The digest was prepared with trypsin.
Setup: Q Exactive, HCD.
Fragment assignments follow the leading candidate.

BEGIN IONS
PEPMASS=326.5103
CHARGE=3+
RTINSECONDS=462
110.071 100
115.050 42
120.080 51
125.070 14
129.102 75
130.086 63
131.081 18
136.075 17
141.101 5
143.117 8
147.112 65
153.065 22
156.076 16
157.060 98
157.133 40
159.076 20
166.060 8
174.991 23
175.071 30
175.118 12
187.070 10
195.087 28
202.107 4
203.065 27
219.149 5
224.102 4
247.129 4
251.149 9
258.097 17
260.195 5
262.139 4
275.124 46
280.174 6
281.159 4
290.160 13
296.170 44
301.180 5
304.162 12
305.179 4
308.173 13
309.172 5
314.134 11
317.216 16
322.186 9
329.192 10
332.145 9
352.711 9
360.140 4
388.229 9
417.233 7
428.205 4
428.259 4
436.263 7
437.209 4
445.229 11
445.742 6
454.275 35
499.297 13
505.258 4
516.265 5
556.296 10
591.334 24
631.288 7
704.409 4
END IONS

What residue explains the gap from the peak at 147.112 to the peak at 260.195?
Spacing 113.083 -> leucine or isoleucine (L/I), residue mass 113.084.

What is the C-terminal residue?
That is lysine (K).

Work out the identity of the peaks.
y1 (147.112); y2 (260.195); y3 (317.216); y4 (454.275); y5 (591.334); y5^2 (296.170); y6 (704.409); y6^2 (352.711); y7^2 (388.229); y8^2 (445.742); b2 (203.065); y1-H2O (129.102); y1-NH3 (130.086); y4-H2O (436.263); a2 (175.071); int. HGI (308.173); int. AIH (322.186); int. HHG (332.145); int. DAIH (437.209); int. IHHG (445.229); immonium H (110.071)

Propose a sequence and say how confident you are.
SDAIHHGIK 0.99

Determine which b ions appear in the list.
b2.

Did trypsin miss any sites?
Missed cleavages: none.

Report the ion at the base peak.
m/z: 110.071 | Ion: immonium H | Description: the immonium ion of histidine